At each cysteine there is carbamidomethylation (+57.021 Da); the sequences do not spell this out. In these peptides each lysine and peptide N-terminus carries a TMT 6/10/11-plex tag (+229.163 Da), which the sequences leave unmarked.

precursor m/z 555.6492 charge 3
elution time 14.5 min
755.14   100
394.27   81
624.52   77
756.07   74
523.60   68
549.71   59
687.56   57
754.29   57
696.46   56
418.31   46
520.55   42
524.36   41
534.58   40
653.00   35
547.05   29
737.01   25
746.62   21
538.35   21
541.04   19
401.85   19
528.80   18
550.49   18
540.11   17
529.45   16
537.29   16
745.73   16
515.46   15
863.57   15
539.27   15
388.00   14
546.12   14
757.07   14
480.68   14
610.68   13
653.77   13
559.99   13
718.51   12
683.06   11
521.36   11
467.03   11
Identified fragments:
- 418.31: y4
- 863.57: y9
- 540.11: y11++
- 401.85: b3++
- 559.99: b7++
- 624.52: b8++
- 653.00: b9++
- 696.46: b10++
- 515.46: b6-H2O++
- 549.71: p-H2O+++
Rank 1: KSQGTSAEGSVR
Reliability: confident, 99%
PTMs: only the fixed ones
Molecular formula: C63[13C]8H123N19[15N]2O24
Calculated monoisotopic mass: 1663.9259 Da
Precursor mass error: -0.1 ppm
Intensity explained: 28%
Backbone bonds with an ion: 6 of 11
Source protein: Golgin subfamily A member 3 (GOLGA3, Q08378)
Protein positions: 106-117
Neutral mass: 1663.926 Da
Residues the ladder does not order: S2-Q3, G4-A7, V11-R12

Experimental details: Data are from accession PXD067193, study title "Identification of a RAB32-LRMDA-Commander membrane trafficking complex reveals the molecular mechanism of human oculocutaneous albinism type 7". The sample was sourced from Homo sapiens. Recorded for this sample: material: GFP-trap pulldown from cultured cells; treatment: GFP-trap pull-down; method: TMT 10plex, high-pH fractionated, SPS-MS3, Proteome Discoverer result file. The digestion used trypsin. Dissociation method: CID. Fragment masses are of low resolution, good to about 0.5 m/z.